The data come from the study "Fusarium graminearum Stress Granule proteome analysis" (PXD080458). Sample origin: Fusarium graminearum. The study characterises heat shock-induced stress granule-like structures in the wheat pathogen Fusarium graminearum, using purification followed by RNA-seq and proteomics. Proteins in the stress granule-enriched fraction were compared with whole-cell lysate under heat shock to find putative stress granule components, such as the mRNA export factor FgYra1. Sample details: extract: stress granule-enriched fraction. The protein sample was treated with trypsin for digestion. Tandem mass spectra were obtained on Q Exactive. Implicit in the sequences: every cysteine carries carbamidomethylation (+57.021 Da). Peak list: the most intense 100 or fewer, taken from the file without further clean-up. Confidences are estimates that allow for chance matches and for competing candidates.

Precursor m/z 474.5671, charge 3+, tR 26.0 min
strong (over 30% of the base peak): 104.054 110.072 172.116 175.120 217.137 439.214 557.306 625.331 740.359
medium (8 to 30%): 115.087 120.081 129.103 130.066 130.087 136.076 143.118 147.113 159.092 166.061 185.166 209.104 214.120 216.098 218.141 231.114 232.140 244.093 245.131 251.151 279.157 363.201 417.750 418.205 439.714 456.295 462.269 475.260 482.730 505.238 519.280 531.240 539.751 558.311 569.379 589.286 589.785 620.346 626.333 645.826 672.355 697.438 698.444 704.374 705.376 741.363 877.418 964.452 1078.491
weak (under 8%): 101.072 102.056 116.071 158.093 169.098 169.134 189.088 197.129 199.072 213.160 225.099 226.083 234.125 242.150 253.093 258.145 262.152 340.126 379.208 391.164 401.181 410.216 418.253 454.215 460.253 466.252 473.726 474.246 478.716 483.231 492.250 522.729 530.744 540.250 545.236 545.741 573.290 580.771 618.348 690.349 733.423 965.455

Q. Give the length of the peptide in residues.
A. Peptide length = 12 residues.

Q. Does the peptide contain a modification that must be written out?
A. No reportable modification.

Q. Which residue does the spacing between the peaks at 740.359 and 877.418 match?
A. The gap is 137.059, which matches histidine (H), residue mass 137.059.

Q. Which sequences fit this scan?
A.
- MIVNSHDYVTSR - 99%

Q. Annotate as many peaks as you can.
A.
217.137,a2
740.359,y6
104.054,immonium M
110.072,immonium H
625.331,y5
175.120,y1
439.214,y7^2+
589.286,y10^2+
539.751,y9^2+
964.452,y8
482.730,y8^2+
185.166,IV-CO internal
1078.491,y9
877.418,y7
136.076,immonium Y
245.131,b2
462.269,y4
589.785,y10^2+ iso1
741.363,y6 iso1
531.240,y9-NH3^2+
363.201,y3
218.141,a2 iso1
439.714,y7^2+ iso1
626.333,y5 iso1
645.826,y11^2+
214.120,VN internal
158.093,y1-NH3
225.099,SH internal
540.250,y9^2+ iso1
483.231,y8^2+ iso1
253.093,HD internal
213.160,IV internal
189.088,TS internal
580.771,b10^2+
965.455,y8 iso1
530.744,y9-H2O^2+
262.152,y2
340.126,SHD internal

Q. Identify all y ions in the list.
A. y1, y2, y3, y4, y5, y6, y7, y8, y9, y10 and y11.

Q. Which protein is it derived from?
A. homocitrate synthase (FUG_LOCUS133263, A0A4E9DSD2, Gibberella zeae), residues 414 to 425.

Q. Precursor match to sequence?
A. The computed m/z is 474.5662; the error is therefore +1.8 ppm.